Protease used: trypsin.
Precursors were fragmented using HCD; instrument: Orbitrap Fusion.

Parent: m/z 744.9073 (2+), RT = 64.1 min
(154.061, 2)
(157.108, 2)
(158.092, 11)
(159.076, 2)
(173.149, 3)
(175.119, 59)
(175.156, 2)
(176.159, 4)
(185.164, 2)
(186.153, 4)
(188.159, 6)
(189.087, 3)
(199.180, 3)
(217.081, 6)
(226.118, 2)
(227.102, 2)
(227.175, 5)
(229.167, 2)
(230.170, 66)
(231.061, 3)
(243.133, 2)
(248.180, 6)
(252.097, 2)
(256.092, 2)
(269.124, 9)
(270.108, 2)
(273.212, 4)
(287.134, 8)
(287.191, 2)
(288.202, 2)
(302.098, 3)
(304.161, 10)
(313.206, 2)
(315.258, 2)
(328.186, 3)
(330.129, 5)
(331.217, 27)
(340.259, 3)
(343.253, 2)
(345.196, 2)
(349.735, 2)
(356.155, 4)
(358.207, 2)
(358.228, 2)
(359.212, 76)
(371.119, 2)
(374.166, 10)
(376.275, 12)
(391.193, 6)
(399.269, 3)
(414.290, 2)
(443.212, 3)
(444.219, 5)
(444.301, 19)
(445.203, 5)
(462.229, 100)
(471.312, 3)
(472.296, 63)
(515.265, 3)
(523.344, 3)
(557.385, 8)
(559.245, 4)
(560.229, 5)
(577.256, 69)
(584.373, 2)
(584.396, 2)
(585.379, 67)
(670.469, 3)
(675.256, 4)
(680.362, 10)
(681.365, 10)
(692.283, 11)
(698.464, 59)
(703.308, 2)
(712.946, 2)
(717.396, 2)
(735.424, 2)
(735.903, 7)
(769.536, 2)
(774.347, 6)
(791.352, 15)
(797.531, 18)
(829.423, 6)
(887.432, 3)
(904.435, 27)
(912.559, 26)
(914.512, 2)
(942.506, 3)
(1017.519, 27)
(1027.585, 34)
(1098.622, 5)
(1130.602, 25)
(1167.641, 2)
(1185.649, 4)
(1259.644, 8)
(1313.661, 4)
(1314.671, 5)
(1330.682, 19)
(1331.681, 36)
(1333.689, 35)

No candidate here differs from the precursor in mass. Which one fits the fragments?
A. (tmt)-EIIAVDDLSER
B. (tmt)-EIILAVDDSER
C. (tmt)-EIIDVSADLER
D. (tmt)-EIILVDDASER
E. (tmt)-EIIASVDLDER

D = (tmt)-EIILVDDASER. A count of matched b and y ions gives 11 for A, 13 for B, 9 for C, 19 for D and 9 for E.

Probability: 99%
Fragment ions:
462.23,y4
359.21,b1
577.26,y5
585.38,b3
230.17,tag ion
472.30,b2
175.12,y1
698.46,b4
1027.59,b7
331.22,a1
904.44,y8
1017.52,y9
912.56,b6
1130.60,y10
444.30,a2
797.53,b5
791.35,y7
158.09,y1-17
692.28,y6
304.16,y2
374.17,y3-17
287.13,y2-17
557.39,a3
735.90,precursor-18^2
217.08,internal-SE
391.19,y3
560.23,y5-17
445.20,y4-17
227.18,internal-II
1098.62,b8
330.13,internal-VDD
444.22,y4-18
1185.65,b9
675.26,y6-17
559.25,y5-18
443.21,internal-LVDD
231.06,internal-DD
670.47,a4
302.10,internal-DDA
189.09,internal-SE-28
199.18,internal-II-28
328.19,internal-LVD
340.26,internal-IIL
159.08,internal-AS
1167.64,b9-18
157.11,y1-18
769.54,a5